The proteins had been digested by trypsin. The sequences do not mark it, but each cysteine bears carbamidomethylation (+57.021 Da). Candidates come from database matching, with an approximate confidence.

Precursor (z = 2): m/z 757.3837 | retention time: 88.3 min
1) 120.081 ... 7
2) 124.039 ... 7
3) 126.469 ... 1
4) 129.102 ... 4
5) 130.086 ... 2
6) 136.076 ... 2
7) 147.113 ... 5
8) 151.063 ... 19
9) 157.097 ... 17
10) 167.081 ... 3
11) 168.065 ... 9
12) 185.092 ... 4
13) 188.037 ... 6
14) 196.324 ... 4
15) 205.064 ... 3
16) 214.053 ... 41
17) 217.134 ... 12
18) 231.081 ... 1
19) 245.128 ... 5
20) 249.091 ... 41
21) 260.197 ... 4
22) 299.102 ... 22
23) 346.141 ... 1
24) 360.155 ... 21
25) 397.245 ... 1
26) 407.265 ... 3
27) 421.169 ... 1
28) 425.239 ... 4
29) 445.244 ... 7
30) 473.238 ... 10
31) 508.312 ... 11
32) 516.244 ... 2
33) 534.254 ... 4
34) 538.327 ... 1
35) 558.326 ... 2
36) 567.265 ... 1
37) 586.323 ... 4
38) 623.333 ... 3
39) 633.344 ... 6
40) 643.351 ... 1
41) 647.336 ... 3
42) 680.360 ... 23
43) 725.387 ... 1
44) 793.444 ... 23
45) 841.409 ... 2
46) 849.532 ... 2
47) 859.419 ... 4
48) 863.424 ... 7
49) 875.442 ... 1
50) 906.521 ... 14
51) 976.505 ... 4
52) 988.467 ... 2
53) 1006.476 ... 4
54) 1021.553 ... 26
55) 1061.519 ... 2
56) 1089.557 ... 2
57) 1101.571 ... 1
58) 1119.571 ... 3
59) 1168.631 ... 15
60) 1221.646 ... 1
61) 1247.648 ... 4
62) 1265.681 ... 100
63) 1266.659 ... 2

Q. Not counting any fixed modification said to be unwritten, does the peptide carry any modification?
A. Yes, the peptide has oxidation on M2.

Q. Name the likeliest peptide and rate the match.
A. TM[Oxidation]PFDILGDTFLK, probability 99%

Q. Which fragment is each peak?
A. 147.113: y_1 | 260.197: y_2 | 407.265: y_3 | 508.312: y_4 | 623.333: y_5 | 680.360: y_6 | 793.444: y_7 | 906.521: y_8 | 1021.553: y_9 | 1168.631: y_10 | 1265.681: y_11 | 633.344: y_11 2+ | 249.091: b_2 | 346.141: b_3 | 129.102: y_1-H2O | 130.086: y_1-NH3 | 1247.648: y_11-H2O | 185.092: b_2-CH4SO | 231.081: b_2-H2O | 725.387: parent-CH4SO 2+ | 217.134: internal PF-CO | 245.128: internal PF | 360.155: internal PFD | 421.169: internal GDTF | 473.238: internal PFDI | 586.323: internal PFDIL | 120.081: imm. F

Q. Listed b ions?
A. b2 and b3.

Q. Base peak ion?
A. The peak at m/z 1265.681 belongs to y_11, i.e. the last 11 residues (PFDILGDTFLK), charge 1+.

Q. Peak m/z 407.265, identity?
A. The peak at m/z 407.265 is assigned to y_3, which represents the last 3 residues (FLK), charge 1+.